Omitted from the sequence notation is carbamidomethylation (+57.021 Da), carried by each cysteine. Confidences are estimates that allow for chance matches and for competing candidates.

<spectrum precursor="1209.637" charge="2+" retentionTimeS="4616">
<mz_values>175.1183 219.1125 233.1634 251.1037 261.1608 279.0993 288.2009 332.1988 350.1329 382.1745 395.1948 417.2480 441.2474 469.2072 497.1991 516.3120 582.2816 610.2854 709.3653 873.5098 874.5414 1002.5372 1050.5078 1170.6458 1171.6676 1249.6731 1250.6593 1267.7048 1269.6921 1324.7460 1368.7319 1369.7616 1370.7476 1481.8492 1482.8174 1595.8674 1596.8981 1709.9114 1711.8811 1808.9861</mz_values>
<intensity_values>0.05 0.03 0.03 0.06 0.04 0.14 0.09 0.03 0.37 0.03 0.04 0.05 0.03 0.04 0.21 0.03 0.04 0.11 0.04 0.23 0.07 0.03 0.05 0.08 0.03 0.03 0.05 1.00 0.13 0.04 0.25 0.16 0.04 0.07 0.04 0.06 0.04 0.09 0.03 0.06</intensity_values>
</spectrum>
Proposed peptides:
  DYAFIVNNLTPPAEPFLVELR 0.99
Modified residues: none; Chemical formula: C114H172N26O32; Calculated mass: 2417.2631 Da; Bonds covered: 15 of 20; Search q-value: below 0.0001; Species: Mycobacterium tuberculosis; Precursor neutral mass: 2417.259 Da; Order taken from the database: D1-Y2, P12-E14, P15-L17
What each peak is: 1267.7048 is y11 | 350.1329 is b3 | 1368.7319 is y12 | 873.5098 is y7 | 497.1991 is b4 | 279.0993 is b2 | 610.2854 is b5 | 1709.9114 is y15 | 288.2009 is y2 | 1170.6458 is y10 | 1481.8492 is y13 | 1595.8674 is y14 | 1808.9861 is y16 | 251.1037 is a2 | 1250.6593 is y11-17 | 417.2480 is y3 | 1050.5078 is b9 | 175.1183 is y1 | 709.3653 is b6 | 469.2072 is a4 | 261.1608 is int. FI | 382.1745 is int. YAF | 516.3120 is y4 | 1249.6731 is y11-18 | 233.1634 is int. FI-28 | 219.1125 is int. AF

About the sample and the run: The sample was obtained from Mycobacterium tuberculosis. The sample: material: cells; medium: Middlebrook 7H9 with OADC; extract: whole-cell lysate, in-gel trypsin digest. The proteins were cleaved with trypsin. The measurements were made on Q Exactive.